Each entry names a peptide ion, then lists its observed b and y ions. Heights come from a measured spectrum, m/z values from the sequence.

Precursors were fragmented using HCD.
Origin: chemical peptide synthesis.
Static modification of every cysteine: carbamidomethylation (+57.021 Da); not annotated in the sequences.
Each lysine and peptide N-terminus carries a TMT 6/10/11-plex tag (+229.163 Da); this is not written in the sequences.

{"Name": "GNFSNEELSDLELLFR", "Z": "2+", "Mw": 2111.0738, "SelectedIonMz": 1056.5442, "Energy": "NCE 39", "mz": [790.48, 175.12, 1007.46, 401.23, 1322.61, 548.36, 878.42, 287.19, 749.38, 635.34, 1564.73, 1105.63, 322.19, 992.54, 1234.67, 1120.55, 435.27, 1207.58, 677.40, 905.51, 1363.71, 1435.69, 1477.75, 1711.85, 1937.97], "RelativeIntensity": [100, 46, 44, 35, 35, 32, 27, 24, 22, 21, 19, 17, 14, 12, 12, 11, 10, 7, 6, 6, 6, 6, 4, 3, 3], "annotation": ["y6", "y1", "b7", "b2", "b10", "y4", "b6", "b1", "b5", "b4", "b12", "y9", "y2", "y8", "y10", "b8", "y3", "b9", "y5", "y7", "y11", "b11", "y12", "y14", "b15"]}

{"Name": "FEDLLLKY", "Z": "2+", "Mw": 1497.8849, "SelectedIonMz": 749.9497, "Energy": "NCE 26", "mz": [659.41, 621.31, 878.59, 539.34, 652.42, 847.48, 506.28, 765.51, 734.39, 960.56, 993.62, 377.24, 1122.66], "RelativeIntensity": [100, 90, 73, 25, 25, 25, 21, 20, 19, 18, 16, 13, 13], "annotation": ["b7++", "b3", "y5", "y2", "y3", "b5", "b2", "y4", "b4", "b6", "y6", "b1", "y7"]}

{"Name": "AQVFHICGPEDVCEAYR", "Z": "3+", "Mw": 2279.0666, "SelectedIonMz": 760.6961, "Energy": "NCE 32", "mz": [406.73, 675.40, 1355.54, 1195.50, 528.33, 812.46, 797.36, 1138.48, 463.28, 543.29, 742.36, 429.27, 698.29, 912.39, 1468.62, 175.12, 409.22, 569.75, 571.80, 1041.43, 791.90, 925.55, 678.27, 301.21, 538.26, 684.85, 936.43, 338.18, 598.26, 871.91, 971.95, 1085.58, 734.81, 1142.60, 1605.68], "RelativeIntensity": [100, 98, 48, 38, 36, 31, 25, 21, 17, 16, 14, 11, 11, 11, 11, 9, 9, 8, 8, 6, 5, 5, 4, 3, 3, 3, 3, 2, 2, 2, 2, 2, 1, 1, 1], "annotation": ["b5++", "b4", "y11", "y10", "b3", "b5", "y6", "y9", "b6++", "b7++", "b11++", "b2", "y5", "y7", "y12", "y1", "y3", "y9++", "b8++", "y8", "b12++", "b6", "y11++", "b1", "y4", "b10++", "b14++", "y2", "y10++", "b13++", "b15++", "b7", "y12++", "b8", "y13"]}

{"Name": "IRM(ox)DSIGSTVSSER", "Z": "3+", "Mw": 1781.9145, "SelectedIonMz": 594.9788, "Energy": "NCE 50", "mz": [175.12, 478.23, 343.25, 822.40, 250.18, 577.29, 391.19, 1022.51, 678.34, 304.16, 765.37, 935.48, 381.21, 499.36, 1137.54, 424.73, 509.78, 553.30], "RelativeIntensity": [100, 34, 33, 30, 27, 24, 15, 15, 12, 11, 9, 8, 5, 4, 4, 3, 2, 2], "annotation": ["y1", "y4", "b1", "y8", "b2++", "y5", "y3", "y10", "y6", "y2", "y7", "y9", "b4++", "b2", "y11", "b5++", "b7++", "b8++"]}

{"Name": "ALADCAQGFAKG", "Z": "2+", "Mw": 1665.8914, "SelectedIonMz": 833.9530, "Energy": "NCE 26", "mz": [600.36, 1067.55, 796.44, 708.42, 1182.58, 301.21, 414.29, 1366.70, 959.48, 485.33, 1253.61, 836.48, 433.30, 504.33, 1163.57, 831.42, 1234.61, 907.52, 760.39, 1016.50, 651.40], "RelativeIntensity": [100, 83, 62, 41, 36, 35, 35, 33, 32, 30, 29, 25, 23, 23, 22, 21, 18, 16, 14, 11, 10], "annotation": ["b4", "y8", "b11++", "y5", "y9", "b1", "b2", "y11", "b7", "b3", "y10", "y6", "y2", "y3", "b9", "b6", "b10", "y7", "b5", "b8", "y4"]}